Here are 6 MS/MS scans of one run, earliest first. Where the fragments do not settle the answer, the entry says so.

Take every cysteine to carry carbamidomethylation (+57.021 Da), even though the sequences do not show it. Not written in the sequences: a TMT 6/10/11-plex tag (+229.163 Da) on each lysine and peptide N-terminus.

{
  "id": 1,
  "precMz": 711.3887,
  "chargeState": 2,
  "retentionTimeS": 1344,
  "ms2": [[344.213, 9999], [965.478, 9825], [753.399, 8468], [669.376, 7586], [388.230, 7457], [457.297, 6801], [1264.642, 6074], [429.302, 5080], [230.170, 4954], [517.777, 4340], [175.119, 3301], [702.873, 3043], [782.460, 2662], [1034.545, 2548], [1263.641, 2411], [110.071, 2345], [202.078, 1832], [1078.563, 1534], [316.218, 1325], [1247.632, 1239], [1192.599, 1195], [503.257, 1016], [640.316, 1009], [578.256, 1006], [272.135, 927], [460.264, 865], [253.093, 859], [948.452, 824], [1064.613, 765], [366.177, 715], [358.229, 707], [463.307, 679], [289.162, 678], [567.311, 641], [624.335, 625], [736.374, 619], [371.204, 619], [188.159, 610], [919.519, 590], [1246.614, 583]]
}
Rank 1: NIPDIHDVNR
Confidence: near certain, 99%
Mods: only the fixed ones
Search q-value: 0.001
Ions assigned: 110.071 is H immonium, 175.119 is y1, 230.170 is cleaved tag, 253.093 is int. HD, 272.135 is y2-NH3, 289.162 is y2, 316.218 is a1, 344.213 is b1, 366.177 is int. DIH, 371.204 is y3-NH3, 388.230 is y3, 429.302 is a2, 457.297 is b2, 460.264 is b6++, 503.257 is y4, 517.777 is b7++, 567.311 is b8++, 578.256 is int. PDIHD, 624.335 is b9++, 640.316 is y5, 669.376 is b4, 702.873 is precursor-NH3++, 736.374 is y6-NH3, 753.399 is y6, 782.460 is b5, 919.519 is b6, 948.452 is y8-NH3, 965.478 is y8, 1034.545 is b7, 1078.563 is y9

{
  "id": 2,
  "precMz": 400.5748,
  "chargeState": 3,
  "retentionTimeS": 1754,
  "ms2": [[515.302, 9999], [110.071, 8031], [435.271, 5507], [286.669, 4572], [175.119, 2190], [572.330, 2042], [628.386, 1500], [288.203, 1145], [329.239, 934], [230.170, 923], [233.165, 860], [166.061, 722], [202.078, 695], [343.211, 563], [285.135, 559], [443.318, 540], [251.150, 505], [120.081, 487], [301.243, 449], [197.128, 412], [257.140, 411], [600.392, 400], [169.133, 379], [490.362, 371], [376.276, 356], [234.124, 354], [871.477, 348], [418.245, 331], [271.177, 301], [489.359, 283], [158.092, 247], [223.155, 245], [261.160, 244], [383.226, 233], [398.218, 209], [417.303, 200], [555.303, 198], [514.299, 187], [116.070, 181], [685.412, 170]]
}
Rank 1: GDILHLFR
Confidence: likely, 65%
Ions assigned: 110.071 is H immonium, 120.081 is F immonium, 158.092 is y1-NH3, 175.119 is y1, 223.155 is int. LH-CO, 230.170 is cleaved tag, 233.165 is int. LF-CO, 251.150 is int. LH, 261.160 is int. LF, 286.669 is y4++, 343.211 is y5++, 383.226 is b5++, 398.218 is int. HLF, 418.245 is y3-NH3, 435.271 is y3, 515.302 is b3, 555.303 is y4-NH3, 572.330 is y4, 600.392 is a4, 628.386 is b4, 685.412 is y5

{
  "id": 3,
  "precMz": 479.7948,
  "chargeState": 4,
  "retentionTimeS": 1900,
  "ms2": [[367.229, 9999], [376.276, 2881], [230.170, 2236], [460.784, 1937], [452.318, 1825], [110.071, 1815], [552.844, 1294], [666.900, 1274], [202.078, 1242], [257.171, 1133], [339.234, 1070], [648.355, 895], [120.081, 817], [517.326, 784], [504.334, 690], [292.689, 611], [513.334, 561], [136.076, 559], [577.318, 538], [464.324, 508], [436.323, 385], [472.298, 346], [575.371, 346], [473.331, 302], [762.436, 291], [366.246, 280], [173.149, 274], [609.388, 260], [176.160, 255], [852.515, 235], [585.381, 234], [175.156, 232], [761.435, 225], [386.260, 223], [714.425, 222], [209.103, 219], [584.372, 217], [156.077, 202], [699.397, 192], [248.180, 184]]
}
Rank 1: KAFDIALDAHK
Confidence: near certain, 99%
Mods: only the fixed ones
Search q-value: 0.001
Ions assigned: 110.071 is H immonium, 120.081 is F immonium, 230.170 is cleaved tag, 257.171 is y2++, 292.689 is y3++, 376.276 is y1, 460.784 is b4++, 513.334 is y2, 517.326 is b5++, 552.844 is b6++, 584.372 is y3, 609.388 is b7++, 666.900 is b8++, 699.397 is y4, 762.436 is b10-NH3++

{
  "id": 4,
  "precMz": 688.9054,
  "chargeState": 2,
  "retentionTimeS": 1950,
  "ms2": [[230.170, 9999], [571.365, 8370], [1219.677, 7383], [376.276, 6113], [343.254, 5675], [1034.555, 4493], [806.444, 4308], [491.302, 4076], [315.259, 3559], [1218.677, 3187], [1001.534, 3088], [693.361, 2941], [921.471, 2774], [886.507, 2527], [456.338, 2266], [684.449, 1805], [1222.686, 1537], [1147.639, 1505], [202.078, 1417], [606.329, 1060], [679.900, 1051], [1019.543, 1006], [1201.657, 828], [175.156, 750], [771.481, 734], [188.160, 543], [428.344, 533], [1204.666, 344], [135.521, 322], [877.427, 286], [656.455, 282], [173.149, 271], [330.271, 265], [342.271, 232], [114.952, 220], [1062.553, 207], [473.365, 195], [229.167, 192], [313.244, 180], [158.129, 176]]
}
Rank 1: IIDISDDK
Confidence: near certain, 99%
Mods: only the fixed ones
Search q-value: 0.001
Ions assigned: 230.170 is cleaved tag, 315.259 is a1, 343.254 is b1, 376.276 is y1, 428.344 is a2, 456.338 is b2, 491.302 is y2, 571.365 is b3, 606.329 is y3, 656.455 is a4, 679.900 is precursor-H2O++, 684.449 is b4, 693.361 is y4, 771.481 is b5, 806.444 is y5, 886.507 is b6, 921.471 is y6, 1001.534 is b7, 1034.555 is y7

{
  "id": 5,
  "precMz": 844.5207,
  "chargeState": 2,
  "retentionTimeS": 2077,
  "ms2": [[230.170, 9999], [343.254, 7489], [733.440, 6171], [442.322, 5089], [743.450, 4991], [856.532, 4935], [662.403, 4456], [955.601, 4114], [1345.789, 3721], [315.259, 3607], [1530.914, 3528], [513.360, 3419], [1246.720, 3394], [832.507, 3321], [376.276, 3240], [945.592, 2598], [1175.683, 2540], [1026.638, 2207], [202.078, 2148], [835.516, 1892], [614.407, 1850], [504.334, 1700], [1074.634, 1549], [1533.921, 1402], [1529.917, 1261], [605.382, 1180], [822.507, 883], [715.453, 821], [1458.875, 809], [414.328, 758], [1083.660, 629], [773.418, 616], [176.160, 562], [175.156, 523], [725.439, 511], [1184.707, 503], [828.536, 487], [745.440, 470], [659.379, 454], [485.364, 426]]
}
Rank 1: IVATELVAGTQK
Confidence: near certain, 99%
Mods: only the fixed ones
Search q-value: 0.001
Ions assigned: 230.170 is cleaved tag, 315.259 is a1, 343.254 is b1, 376.276 is y1, 414.328 is a2, 442.322 is b2, 485.364 is a3, 504.334 is y2, 513.360 is b3, 605.382 is y3, 614.407 is b4, 662.403 is y4, 715.453 is a5, 725.439 is b5-H2O, 733.440 is y5, 743.450 is b5, 828.536 is a6, 832.507 is y6, 835.516 is precursor-H2O++, 856.532 is b6, 945.592 is y7, 955.601 is b7, 1026.638 is b8, 1074.634 is y8, 1083.660 is b9, 1175.683 is y9, 1184.707 is b10, 1246.720 is y10, 1345.789 is y11

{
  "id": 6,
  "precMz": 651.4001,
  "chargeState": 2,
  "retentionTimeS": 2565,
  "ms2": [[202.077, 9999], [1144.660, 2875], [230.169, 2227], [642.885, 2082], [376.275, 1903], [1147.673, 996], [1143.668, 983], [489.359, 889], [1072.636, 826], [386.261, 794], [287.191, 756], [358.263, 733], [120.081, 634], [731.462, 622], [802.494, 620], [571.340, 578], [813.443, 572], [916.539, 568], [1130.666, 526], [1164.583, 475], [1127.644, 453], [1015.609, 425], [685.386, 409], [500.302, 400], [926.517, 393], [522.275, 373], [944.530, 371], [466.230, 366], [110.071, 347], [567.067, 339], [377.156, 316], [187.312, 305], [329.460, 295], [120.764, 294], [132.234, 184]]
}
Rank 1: GVNANQLK
Confidence: near certain, 99%
Mods: only the fixed ones
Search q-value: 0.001
Ions assigned: 230.169 is cleaved tag, 287.191 is b1, 358.263 is a2, 376.275 is y1, 386.261 is b2, 489.359 is y2, 500.302 is b3, 571.340 is b4, 642.885 is precursor-NH3++, 685.386 is b5, 731.462 is y4, 802.494 is y5, 813.443 is b6, 916.539 is y6, 926.517 is b7, 1015.609 is y7

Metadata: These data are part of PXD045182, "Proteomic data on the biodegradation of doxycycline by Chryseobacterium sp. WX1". This one is from Chryseobacterium sp. P567. Sample details: strain: WX1; material: cells; time: 24 h; medium: doxycycline degradation medium. The sample was digested using trypsin. Mass spectrometer Orbitrap Exploris 480, fragmentation HCD.